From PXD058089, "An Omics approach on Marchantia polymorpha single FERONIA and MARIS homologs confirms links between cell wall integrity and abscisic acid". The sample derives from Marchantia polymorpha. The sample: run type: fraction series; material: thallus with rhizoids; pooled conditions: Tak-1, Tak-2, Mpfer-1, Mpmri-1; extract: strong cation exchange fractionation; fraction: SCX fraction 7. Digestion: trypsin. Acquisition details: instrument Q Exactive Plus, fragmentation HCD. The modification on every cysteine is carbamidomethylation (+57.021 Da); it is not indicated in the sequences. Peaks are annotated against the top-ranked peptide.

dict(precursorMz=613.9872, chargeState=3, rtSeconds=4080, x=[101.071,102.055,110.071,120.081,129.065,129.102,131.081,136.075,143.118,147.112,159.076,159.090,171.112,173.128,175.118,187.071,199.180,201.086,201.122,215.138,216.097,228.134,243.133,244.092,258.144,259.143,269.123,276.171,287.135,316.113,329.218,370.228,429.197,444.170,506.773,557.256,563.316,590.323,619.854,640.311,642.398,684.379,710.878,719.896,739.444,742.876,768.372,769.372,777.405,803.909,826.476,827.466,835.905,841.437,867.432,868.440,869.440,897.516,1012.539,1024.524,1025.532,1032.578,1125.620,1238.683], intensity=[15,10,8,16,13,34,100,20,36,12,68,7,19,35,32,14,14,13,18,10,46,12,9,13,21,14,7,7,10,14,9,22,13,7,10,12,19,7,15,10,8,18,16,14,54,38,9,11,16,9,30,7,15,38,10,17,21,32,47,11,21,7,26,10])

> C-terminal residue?
Arginine, R.

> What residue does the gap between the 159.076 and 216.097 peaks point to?
Measured gap 57.021 versus residue mass 57.021: a match to glycine (G).

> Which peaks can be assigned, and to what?
| m/z | ion |
|---|---|
| 175.12 | y1 +R |
| 642.40 | y5 |
| 739.44 | y6 +P |
| 370.23 | y6²⁺ |
| 826.48 | y7 +S |
| 897.52 | y8 +A |
| 1012.54 | y9 +D |
| 506.77 | y9²⁺ |
| 1125.62 | y10 +L |
| 563.32 | y10²⁺ |
| 619.85 | y11²⁺ +L |
| 684.38 | y12²⁺ +E |
| 719.90 | y13²⁺ +A |
| 777.41 | y14²⁺ +D |
| 841.44 | y16²⁺ +GA |
| 159.08 | b2 +SA |
| 216.10 | b3 +G |
| 287.14 | b4 +A |
| 868.44 | y17-NH3²⁺ |
| 269.12 | b4-H2O |
| 131.08 | a2 |
| 101.07 | internal AG-CO |
| 129.07 | internal AG |
| 187.07 | internal AD |
| 201.09 | internal AE |
| 215.14 | internal EL-CO |
| 243.13 | internal EL |
| 244.09 | internal GAD |
| 258.14 | internal KE |
| 316.11 | internal DAE |
| 429.20 | internal DAEL |
| 102.06 | E immonium |

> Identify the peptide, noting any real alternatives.
SAGADAELLDASPPLKER
Reliability: 0.99
Other candidates: none close